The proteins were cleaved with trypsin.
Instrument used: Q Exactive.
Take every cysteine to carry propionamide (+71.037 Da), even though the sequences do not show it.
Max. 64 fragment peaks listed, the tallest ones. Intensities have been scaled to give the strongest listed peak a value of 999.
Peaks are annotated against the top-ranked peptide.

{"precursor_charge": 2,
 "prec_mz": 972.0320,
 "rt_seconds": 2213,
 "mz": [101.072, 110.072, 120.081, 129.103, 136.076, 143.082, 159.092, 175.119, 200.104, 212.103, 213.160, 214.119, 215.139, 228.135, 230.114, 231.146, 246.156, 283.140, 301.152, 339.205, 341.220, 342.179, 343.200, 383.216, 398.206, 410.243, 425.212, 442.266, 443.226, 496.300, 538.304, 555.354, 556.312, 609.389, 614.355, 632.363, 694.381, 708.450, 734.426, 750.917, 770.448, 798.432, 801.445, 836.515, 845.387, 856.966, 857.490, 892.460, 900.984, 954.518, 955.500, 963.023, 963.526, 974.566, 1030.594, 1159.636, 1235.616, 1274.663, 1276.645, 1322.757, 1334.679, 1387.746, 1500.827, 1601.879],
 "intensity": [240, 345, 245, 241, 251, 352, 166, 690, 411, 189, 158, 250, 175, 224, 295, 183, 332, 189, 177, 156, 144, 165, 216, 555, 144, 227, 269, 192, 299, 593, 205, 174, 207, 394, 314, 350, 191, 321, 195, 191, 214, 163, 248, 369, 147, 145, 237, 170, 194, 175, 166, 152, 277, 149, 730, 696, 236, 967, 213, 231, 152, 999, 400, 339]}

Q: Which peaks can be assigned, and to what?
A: y1+ +R at 175.119, y2+ +A at 246.156, y3+ +H at 383.216, y4+ +L at 496.300, y5+ +I at 609.389, y6+ +V at 708.450, y7+ +Q at 836.515, y9+ +GH at 1030.594, y10+ +E at 1159.636, y11+ +D at 1274.663, y12+ +L at 1387.746, y12++ at 694.381, y13+ +L at 1500.827, y13++ at 750.917, y14+ +T at 1601.879, y14++ at 801.445, y16++ +AQ at 900.984, b2+ +AA at 143.082, b3+ +A at 214.119, b4+ +Q at 342.179, b5+ +T at 443.226, b6+ +L at 556.312, b12+ at 1235.616, b13+ +V at 1334.679, y15-NH3++ at 856.966, b5-H2O+ at 425.212, b6-H2O+ at 538.304, precursor-H2O++ at 963.023, precursor-NH3++ at 963.526, int(AQ) at 200.104, int(QT-H2O) at 212.103, int(VI) at 213.160, int(TL) at 215.139, int(QV) at 228.135, int(QT) at 230.114, int(AQT-H2O) at 283.140, int(AQT) at 301.152, int(QVI) at 341.220, int(QTL) at 343.200, Q immonium at 101.072, H immonium at 110.072

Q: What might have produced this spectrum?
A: AAAQTLLDEGHQVILHAR
Estimated confidence: 0.99
Alternatives: none

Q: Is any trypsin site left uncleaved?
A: Count: 0.

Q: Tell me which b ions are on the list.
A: b2, b3, b4, b5, b6, b12 and b13.

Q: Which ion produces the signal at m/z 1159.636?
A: The ion at m/z 1159.636 is y10+, corresponding to the last 10 residues (EGHQVILHAR), charge 1+.